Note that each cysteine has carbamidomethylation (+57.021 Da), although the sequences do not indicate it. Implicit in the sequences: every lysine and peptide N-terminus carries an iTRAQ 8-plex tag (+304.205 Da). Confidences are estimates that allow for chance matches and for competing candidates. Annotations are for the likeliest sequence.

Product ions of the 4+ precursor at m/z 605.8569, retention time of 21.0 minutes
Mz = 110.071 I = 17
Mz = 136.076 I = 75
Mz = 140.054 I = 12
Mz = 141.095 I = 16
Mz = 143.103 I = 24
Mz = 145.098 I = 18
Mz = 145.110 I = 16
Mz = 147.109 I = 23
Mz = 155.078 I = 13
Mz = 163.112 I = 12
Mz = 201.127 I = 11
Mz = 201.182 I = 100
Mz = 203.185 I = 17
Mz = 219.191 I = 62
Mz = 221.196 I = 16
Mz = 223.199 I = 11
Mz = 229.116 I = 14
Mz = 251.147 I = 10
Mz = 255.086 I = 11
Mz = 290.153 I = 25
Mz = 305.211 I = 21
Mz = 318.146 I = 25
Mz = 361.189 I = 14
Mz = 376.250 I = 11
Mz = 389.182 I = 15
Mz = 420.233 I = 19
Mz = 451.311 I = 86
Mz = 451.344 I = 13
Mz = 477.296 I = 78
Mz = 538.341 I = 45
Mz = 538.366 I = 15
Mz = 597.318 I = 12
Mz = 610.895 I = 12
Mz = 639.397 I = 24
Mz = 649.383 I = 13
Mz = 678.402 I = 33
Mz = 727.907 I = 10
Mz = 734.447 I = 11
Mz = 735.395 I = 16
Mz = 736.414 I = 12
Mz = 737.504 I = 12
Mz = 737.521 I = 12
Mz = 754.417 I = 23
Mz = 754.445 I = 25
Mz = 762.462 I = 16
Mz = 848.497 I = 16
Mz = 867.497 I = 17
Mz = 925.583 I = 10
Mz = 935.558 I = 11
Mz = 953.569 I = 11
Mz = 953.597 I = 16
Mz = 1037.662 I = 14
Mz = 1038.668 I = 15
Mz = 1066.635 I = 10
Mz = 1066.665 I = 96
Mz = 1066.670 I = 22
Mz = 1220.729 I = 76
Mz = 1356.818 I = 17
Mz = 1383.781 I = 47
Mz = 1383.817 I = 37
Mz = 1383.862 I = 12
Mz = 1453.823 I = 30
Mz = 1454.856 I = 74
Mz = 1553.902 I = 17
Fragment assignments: y1 +K at 451.311, y2 +S at 538.341, y3 +T at 639.397, y4 +D at 754.417, y5 +L at 867.497, b1 +K at 737.521, b3 +SE at 953.597, b3++ at 477.296, b4 +I at 1066.670, b6 +PG at 1220.729, b7 +Y at 1383.817, b8 +A at 1454.856, b9 +V at 1553.902, y4-H2O at 736.414, a3 at 925.583, a4 at 1038.668, int. PGY at 318.146, int. PGYA at 389.182, immonium Y at 136.076, tag ion at 305.211
Sequence: KSEIPGYAVLDTSK, 0.99
Theoretical neutral mass: 2419.4091 Da; Precursor mass error: -4.4 ppm; Stretches of unproven order: S2-E3, P5-G6

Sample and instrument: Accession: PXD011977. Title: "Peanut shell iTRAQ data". The sample derives from Arachis hypogaea. Sample details: run type: fraction series; material: shell; extract: high-pH reversed-phase peptide fraction; itraq channels: mixed treatment conditions. The digesting enzyme was trypsin. Instrument for these spectra: TripleTOF 5600.